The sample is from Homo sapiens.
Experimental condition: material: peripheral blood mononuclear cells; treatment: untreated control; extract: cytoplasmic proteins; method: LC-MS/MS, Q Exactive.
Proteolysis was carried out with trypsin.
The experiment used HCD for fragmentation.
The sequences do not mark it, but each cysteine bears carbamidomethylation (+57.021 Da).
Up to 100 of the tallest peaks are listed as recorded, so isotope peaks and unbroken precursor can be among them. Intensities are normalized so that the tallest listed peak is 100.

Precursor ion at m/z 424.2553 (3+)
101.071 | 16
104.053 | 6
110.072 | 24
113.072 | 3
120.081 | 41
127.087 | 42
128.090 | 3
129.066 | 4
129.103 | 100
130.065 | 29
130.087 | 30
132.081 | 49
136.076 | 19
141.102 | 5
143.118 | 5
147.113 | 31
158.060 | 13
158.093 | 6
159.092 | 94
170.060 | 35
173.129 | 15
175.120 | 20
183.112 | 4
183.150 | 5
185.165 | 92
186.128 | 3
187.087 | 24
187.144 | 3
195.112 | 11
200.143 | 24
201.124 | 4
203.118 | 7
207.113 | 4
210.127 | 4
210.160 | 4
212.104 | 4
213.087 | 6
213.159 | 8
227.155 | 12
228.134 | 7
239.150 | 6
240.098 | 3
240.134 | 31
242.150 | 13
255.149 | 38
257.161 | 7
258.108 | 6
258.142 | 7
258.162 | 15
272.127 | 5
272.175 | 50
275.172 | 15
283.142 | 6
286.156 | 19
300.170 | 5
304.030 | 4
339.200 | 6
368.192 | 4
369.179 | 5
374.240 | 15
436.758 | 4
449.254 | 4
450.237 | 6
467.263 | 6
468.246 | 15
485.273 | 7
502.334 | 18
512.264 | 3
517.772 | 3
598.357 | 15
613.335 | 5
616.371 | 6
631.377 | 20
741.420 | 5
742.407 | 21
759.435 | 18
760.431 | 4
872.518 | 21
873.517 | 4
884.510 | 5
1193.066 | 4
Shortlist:
#1 IVWLQEKVQK | confident, 99%
PTMs: none
Precursor mass error: -0.3 ppm
Share of listed intensity explained: 42%
Species: Homo sapiens
Precursor neutral mass: 1269.744 Da
Order taken from the database: I1-V2
Assignments:
- y1-H2O, 129.103
- imm W, 159.092
- a2, 185.165
- y1, 147.113
- y1-NH3, 130.087
- y7, 872.518
- y6-NH3, 742.407
- y5, 631.377
- y4, 502.334
- y6, 759.435
- imm Q, 101.071
- y3, 374.240
- y2, 275.172
- b2, 213.159
- y2-H2O, 257.161
- internal-QEKV, 485.273
- y2-NH3, 258.142
- y6-H2O, 741.420
- y7 iso1, 873.517
- y7^2, 436.758